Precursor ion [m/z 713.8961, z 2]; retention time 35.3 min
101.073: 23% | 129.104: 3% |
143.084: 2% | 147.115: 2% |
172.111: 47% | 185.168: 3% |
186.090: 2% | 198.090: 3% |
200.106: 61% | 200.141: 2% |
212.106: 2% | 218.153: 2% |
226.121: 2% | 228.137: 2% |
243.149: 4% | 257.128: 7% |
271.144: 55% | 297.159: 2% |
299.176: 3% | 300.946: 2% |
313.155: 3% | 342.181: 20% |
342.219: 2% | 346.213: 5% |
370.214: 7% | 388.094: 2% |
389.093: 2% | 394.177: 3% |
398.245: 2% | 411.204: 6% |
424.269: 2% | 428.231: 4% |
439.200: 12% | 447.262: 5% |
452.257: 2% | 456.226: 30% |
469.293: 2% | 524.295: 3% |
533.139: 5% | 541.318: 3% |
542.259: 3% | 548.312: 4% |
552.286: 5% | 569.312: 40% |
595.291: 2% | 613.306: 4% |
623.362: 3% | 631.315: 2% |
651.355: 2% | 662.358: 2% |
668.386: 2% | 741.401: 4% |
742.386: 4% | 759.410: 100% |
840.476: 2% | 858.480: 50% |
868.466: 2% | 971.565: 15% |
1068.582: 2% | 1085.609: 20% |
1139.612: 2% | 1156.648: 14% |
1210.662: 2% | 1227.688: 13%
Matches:
1. [Carbamidomethyl]-AAAANIVPNTTGAAK, probability 0.65
Annotated peaks:
y1+: 147.115
y2+: 218.153
y4+: 346.213
y5+: 447.262
y6+: 548.312
y7+: 662.358
y8+: 759.410
y9+: 858.480
y10+: 971.565
y11+: 1085.609
y12+: 1156.648
y13+: 1227.688
b2+: 200.106
b3+: 271.144
b4+: 342.181
b5+: 456.226
b6+: 569.312
b7+: 668.386
y1-H2O+: 129.104
y2-H2O+: 200.141
y8-H2O+: 741.401
y8-NH3+: 742.386
y9-H2O+: 840.476
y11-NH3+: 1068.582
y12-NH3+: 1139.612
y13-NH3+: 1210.662
b5-NH3+: 439.200
b6-NH3+: 552.286
b7-NH3+: 651.355
a1+: 101.073
a2+: 172.111
a3+: 243.149
a5+: 428.231
a6+: 541.318
int. AA: 143.084
int. AN: 186.090
int. PN: 212.106
int. NI: 228.137
int. AAN: 257.128
int. ANI: 299.176
int. PNT: 313.155
int. AANI: 370.214
int. ANIV: 398.245

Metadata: Experimental condition: material: bacterial cells; medium: meat simulation medium; time: exponential growth phase. Protease for the digest: trypsin. Fragmentation by HCD; spectra measured on Q Exactive HF-X.